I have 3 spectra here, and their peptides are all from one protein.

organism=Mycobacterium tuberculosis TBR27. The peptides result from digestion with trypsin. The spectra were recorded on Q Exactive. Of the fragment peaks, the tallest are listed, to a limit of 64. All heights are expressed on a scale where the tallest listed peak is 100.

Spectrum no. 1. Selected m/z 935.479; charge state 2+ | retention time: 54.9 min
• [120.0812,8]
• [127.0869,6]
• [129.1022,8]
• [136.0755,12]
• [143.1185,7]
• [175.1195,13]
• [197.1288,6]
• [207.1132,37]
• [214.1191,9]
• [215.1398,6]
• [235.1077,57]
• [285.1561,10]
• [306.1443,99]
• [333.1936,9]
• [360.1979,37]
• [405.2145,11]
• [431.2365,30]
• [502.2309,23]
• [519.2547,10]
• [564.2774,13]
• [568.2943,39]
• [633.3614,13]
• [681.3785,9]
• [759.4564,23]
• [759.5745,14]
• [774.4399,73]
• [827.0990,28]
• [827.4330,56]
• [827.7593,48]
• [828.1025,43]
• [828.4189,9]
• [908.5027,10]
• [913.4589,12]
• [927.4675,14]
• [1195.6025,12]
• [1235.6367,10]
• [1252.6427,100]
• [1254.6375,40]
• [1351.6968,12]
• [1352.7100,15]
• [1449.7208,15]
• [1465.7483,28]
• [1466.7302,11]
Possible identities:
  SFAVNVGGTENLLHAGQR	0.99
Ion assignments: 175.1195 -> y1 | 360.1979 -> y3 | 431.2365 -> y4 | 568.2943 -> y5 | 681.3785 -> y6 | 908.5027 -> y8 | 1195.6025 -> y11 | 1252.6427 -> y12 | 1351.6968 -> y13 | 1465.7483 -> y14 | 235.1077 -> b2 | 306.1443 -> b3 | 405.2145 -> b4 | 519.2547 -> b5 | 502.2309 -> b5-NH3 | 207.1132 -> a2 | 214.1191 -> internal VN | 285.1561 -> internal AVN | 120.0812 -> Imm-F | 1352.7100 -> y13 isotope | 1466.7302 -> y14 isotope

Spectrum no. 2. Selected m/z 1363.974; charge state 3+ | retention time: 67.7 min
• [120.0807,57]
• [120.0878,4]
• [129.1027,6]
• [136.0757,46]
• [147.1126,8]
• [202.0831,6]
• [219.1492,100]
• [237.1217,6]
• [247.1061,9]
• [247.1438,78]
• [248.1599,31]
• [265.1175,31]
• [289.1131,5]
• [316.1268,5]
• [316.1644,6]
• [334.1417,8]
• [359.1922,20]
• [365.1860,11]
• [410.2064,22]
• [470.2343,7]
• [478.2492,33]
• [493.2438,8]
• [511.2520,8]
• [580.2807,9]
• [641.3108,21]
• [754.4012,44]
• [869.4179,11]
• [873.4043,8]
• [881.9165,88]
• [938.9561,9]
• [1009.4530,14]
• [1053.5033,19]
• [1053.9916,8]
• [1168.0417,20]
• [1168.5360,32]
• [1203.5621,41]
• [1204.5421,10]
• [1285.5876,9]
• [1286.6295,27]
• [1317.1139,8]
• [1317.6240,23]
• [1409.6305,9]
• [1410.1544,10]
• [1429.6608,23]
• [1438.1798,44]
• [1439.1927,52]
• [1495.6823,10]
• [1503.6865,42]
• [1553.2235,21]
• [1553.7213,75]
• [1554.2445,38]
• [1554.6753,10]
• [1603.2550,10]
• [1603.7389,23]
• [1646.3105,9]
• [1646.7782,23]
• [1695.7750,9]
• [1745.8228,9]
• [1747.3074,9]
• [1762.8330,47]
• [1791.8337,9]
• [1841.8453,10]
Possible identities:
  FVYTSSNSVVMGGQNIAGGDETLPYTDRFNDLYTETK	0.99
Ion assignments: 147.1126 -> y1 | 248.1599 -> y2 | 478.2492 -> y4 | 641.3108 -> y5 | 754.4012 -> y6 | 869.4179 -> y7 | 1286.6295 -> y10 | 1762.8330 -> y14 | 881.9165 -> y14++ | 1053.5033 -> y17++ | 1168.0417 -> y20++ | 1203.5621 -> y21++ | 1317.1139 -> y23++ | 1409.6305 -> y25++ | 1438.1798 -> y26++ | 1503.6865 -> y27++ | 1553.2235 -> y28++ | 1646.3105 -> y30++ | 247.1438 -> b2 | 410.2064 -> b3 | 511.2520 -> b4 | 1554.2445 -> b29++ | 129.1027 -> y1-H2O | 359.1922 -> y3-H2O | 1745.8228 -> y14-NH3 | 873.4043 -> y14-NH3++ | 1429.6608 -> y26-NH3++ | 493.2438 -> b4-H2O | 580.2807 -> b5-H2O | 1553.7213 -> b15-H2O | 1554.6753 -> b15-NH3 | 219.1492 -> a2 | 202.0831 -> internal SN | 237.1217 -> internal YT-CO | 247.1061 -> internal YT-H2O | 265.1175 -> internal YT | 289.1131 -> internal SSN | 120.0807 -> Imm-F | 136.0757 -> Imm-Y | 1053.9916 -> y17++ isotope | 1168.5360 -> y20++ isotope | 1317.6240 -> y23++ isotope | 1410.1544 -> y25++ isotope

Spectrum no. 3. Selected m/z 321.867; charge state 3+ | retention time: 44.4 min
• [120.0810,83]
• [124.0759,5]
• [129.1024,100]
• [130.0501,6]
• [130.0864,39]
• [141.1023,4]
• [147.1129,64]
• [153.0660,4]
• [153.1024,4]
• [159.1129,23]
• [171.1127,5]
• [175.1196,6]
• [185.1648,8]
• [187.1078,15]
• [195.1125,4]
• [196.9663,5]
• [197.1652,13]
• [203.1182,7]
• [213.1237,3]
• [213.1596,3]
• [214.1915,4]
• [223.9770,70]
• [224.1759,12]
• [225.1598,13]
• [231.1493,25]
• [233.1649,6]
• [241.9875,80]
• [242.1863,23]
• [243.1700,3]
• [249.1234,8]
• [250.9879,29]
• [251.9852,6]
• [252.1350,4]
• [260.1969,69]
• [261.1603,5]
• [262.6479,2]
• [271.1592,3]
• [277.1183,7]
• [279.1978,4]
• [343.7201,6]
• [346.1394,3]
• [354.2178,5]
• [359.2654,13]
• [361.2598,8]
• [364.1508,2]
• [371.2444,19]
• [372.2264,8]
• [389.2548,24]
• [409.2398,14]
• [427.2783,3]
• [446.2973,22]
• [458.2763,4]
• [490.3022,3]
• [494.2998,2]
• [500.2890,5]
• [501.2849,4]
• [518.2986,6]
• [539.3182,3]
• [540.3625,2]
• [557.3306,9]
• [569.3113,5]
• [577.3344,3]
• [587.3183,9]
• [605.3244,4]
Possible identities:
  KLFESVLK	0.99
Ion assignments: 147.1129 -> y1 | 260.1969 -> y2 | 359.2654 -> y3 | 446.2973 -> y4 | 242.1863 -> b2 | 389.2548 -> b3 | 518.2986 -> b4 | 605.3244 -> b5 | 129.1024 -> y1-H2O | 130.0864 -> y1-NH3 | 243.1700 -> y2-NH3 | 557.3306 -> y5-H2O | 224.1759 -> b2-H2O | 225.1598 -> b2-NH3 | 371.2444 -> b3-H2O | 372.2264 -> b3-NH3 | 500.2890 -> b4-H2O | 587.3183 -> b5-H2O | 214.1915 -> a2 | 361.2598 -> a3 | 490.3022 -> a4 | 577.3344 -> a5 | 159.1129 -> internal SV-CO | 185.1648 -> internal VL-CO | 187.1078 -> internal SV | 213.1596 -> internal VL | 233.1649 -> internal LF-CO | 249.1234 -> internal FE-CO | 261.1603 -> internal LF | 277.1183 -> internal FE | 346.1394 -> internal FES-H2O | 364.1508 -> internal FES | 120.0810 -> Imm-F | 501.2849 -> b4-H2O isotope

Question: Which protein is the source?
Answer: 3 beta-hydroxysteroid dehydrogenase/Delta 5-->4-isomerase (Rv1106c, P9WQP7).

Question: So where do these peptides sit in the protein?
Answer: SFAVNVGGTENLLHAGQR (103-120), FVYTSSNSVVMGGQNIAGGDETLPYTDRFNDLYTETK (126-162), KLFESVLK (199-206).

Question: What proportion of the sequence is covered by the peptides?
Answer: 17% of the protein: 63 of 370 residues.